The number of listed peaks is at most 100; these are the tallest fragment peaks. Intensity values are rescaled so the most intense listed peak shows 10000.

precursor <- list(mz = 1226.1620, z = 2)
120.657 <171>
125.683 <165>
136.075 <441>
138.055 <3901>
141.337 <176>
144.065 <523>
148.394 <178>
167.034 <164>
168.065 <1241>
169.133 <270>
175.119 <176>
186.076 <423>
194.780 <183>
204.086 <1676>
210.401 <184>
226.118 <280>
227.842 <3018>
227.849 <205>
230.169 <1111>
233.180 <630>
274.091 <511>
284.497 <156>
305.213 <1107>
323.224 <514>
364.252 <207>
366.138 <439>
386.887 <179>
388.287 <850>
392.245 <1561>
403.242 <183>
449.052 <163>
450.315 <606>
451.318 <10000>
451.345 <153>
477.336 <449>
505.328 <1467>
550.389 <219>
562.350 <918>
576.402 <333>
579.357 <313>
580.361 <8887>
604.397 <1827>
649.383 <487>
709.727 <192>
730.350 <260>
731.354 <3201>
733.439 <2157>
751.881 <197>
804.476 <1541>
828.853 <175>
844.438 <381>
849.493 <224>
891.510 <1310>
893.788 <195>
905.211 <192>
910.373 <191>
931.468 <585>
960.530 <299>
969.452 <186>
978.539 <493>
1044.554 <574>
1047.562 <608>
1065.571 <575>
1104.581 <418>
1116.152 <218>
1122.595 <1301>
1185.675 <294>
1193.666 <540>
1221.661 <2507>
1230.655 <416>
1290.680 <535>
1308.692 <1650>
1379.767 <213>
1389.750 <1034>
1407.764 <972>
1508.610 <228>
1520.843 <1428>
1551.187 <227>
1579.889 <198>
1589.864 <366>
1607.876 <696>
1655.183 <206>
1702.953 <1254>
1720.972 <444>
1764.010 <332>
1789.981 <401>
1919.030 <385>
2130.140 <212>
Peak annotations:
y1 +K[TMTpro]: 451.318
y2 +E: 580.361
y3 +C[Trioxidation]: 731.354
y4 +L: 844.438
y5 +S: 931.468
y6 +L: 1044.554
y8 +SV: 1230.655
b1 +[TMTpro]-S: 392.245
b2 +L: 505.328
b3 +V: 604.397
b4 +E: 733.439
b5 +A: 804.476
b6 +S: 891.510
b7 +S: 978.539
b8 +S: 1065.571
b9 +G: 1122.595
b10 +V: 1221.661
b11 +S: 1308.692
b12 +V: 1407.764
b13 +L: 1520.843
b14 +S: 1607.876
b15 +L: 1720.972
y2-H2O: 562.350
b7-H2O: 960.530
b8-H2O: 1047.562
b9-H2O: 1104.581
b11-H2O: 1290.680
b12-H2O: 1389.750
b14-H2O: 1589.864
b15-H2O: 1702.953
a1: 364.252
a2: 477.336
a3: 576.402
a10: 1193.666
a12: 1379.767
a14: 1579.889
intact tag: 305.213
Sequence: [TMTpro]-SLVEASSSGVSVLSLC[Trioxidation]EK[TMTpro]
Estimated probability: 90%
Modifications: a TMTpro tag on the N-terminus, trioxidation on C16 and a TMTpro tag on K18; Molecular formula: C91[13C]14H181N21[15N]4O38S; Theoretical neutral mass: 2450.3071 Da; Share of listed intensity explained: 68%; Bond coverage: 17 of 17; Organism: Homo sapiens; Measured neutral mass: 2450.309 Da; Order taken from the database: none

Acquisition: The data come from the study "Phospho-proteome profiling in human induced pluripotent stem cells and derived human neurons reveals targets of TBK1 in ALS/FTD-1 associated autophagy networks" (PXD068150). Taxonomy: Homo sapiens. Experimental condition: method: TMTpro 18-plex, Orbitrap HCD MS2. The sample was digested using trypsin. Peptide fragmentation: HCD.